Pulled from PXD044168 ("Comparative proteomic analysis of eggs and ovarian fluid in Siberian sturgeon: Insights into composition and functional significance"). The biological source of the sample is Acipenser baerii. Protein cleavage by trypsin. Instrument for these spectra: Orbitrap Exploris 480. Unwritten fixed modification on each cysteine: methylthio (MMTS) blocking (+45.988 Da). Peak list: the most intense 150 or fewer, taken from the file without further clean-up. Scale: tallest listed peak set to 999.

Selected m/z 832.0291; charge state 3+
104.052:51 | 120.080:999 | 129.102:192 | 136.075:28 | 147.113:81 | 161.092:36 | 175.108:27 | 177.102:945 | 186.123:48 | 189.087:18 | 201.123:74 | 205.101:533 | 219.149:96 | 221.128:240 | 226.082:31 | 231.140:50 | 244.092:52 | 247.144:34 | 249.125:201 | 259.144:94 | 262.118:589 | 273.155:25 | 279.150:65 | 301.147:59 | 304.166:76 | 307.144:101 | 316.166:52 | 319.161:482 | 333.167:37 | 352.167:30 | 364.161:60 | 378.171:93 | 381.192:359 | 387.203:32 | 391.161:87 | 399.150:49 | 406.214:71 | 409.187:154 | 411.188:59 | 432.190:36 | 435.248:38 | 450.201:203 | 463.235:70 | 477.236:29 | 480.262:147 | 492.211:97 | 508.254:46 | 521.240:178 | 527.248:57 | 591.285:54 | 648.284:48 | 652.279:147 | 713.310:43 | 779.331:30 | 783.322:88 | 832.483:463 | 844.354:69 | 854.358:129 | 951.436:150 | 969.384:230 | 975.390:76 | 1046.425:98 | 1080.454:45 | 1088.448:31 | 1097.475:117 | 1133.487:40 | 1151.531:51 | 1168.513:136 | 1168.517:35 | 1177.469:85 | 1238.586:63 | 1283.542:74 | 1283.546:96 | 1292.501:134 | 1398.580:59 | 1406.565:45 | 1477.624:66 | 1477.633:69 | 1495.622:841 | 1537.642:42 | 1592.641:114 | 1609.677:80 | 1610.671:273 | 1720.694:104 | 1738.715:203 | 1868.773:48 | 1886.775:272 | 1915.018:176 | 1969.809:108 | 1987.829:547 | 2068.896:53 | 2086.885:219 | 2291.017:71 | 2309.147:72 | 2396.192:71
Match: GFGFVTFENPDDAKDAMMAMN[+0.9840]GK
Estimated probability: 0.99
Elemental formula: C108H160N26O36S3; Precursor error: +0.2 ppm; Bonds covered: 18 of 22; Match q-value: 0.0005; Order taken from the database: G1-G3, T6-F7, N21-G22
Peak assignments: 104.052 = M immonium, 120.080 = F immonium, 129.102 = y_1-H2O, 147.113 = y_1, 177.102 = a_2, 186.123 = y_2-H2O, 201.123 = internal VT, 219.149 = internal FV-CO, 221.128 = internal TF-CO, 226.082 = internal EN-H2O, 244.092 = internal EN, 247.144 = internal FV, 249.125 = internal TF, 262.118 = b_3, 304.166 = internal GFV, 319.161 = y_3, 352.167 = internal FGF, 381.192 = a_4, 391.161 = internal FEN, 399.150 = internal PDDA, 409.187 = b_4, 432.190 = y_4-H2O, 450.201 = y_4, 477.236 = internal VTFE, 480.262 = a_5, 492.211 = internal TFEN, 508.254 = b_5, 521.240 = y_5, 527.248 = internal PDDAK, 652.279 = y_6, 783.322 = y_7, 854.358 = y_8, 969.384 = y_9, 1080.454 = y_10-NH3, 1097.475 = y_10, 1168.517 = y_11, 1283.542 = y_12, 1398.580 = y_13, 1477.624 = y_14-H2O, 1495.622 = y_14, 1592.641 = y_15-NH3, 1609.677 = y_15, 1720.694 = y_16-H2O, 1738.715 = y_16, 1969.809 = y_18-NH3